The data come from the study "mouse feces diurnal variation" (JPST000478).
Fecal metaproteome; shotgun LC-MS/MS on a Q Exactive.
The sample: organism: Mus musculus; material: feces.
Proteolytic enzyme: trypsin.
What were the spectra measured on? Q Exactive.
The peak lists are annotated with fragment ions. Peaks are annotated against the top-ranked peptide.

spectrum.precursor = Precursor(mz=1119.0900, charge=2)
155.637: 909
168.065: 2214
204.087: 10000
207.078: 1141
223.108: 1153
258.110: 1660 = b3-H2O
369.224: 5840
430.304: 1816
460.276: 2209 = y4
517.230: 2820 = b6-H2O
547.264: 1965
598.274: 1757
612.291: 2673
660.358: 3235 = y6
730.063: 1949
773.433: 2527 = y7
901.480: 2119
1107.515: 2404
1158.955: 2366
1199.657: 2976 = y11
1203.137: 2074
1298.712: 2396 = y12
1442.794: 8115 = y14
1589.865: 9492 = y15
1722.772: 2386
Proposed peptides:
1) TSSTGTIFGSVNAIQIAEALEK (prob. 90%)
Molecular formula: C97H161N25O35 | Monoisotopic mass: 2236.1587 Da | Precursor error: +3.0 ppm | Explained intensity: 45% | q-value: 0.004